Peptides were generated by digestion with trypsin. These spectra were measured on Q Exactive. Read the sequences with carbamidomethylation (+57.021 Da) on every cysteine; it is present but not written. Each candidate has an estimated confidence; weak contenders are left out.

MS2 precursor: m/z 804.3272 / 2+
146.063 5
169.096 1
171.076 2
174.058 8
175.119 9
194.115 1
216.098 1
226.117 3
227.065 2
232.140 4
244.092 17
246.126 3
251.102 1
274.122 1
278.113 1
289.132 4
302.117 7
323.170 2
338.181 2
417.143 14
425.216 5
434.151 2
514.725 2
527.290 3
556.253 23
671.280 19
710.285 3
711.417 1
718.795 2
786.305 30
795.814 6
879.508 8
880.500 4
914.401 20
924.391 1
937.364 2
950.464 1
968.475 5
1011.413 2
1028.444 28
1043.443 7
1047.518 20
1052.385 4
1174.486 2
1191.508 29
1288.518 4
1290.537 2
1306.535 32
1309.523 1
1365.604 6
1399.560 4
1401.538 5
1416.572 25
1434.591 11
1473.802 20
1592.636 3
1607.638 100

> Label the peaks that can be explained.
175.119 -> y1 +R | 338.181 -> y2 +Y | 425.216 -> y3 +S | 556.253 -> y4 +M | 671.280 -> y5 +D | 786.305 -> y6 +D | 914.401 -> y7 +K | 1028.444 -> y8 +N | 514.725 -> y8²⁺ | 1191.508 -> y9 +Y | 1306.535 -> y10 +D | 1434.591 -> y11 +Q | 174.058 -> b1 +[+26.0157]-M[+15.9949] | 302.117 -> b2 +Q | 417.143 -> b3 +D | 937.364 -> b7 | 1011.413 -> y8-NH3 | 1174.486 -> y9-NH3 | 1288.518 -> y10-H2O | 1416.572 -> y11-H2O | 146.063 -> a1 | 274.122 -> a2 | 795.814 -> prec-NH3²⁺ | 1607.638 -> prec | 216.098 -> int QD-CO | 244.092 -> int QD | 251.102 -> int SY | 278.113 -> int YN

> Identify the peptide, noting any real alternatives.
[+26.0157]-M[+15.9949]QDYNKDDMSYR
Confidence: highly likely

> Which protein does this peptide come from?
LIM domain only protein 7 (LMO7, Q8WWI1), residues 286 to 297.

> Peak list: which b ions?
b1, b2, b3 and b7.

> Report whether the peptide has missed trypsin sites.
n = 1; after K6.

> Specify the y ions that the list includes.
y1, y2, y3, y4, y5, y6, y7, y8, y9, y10 and y11.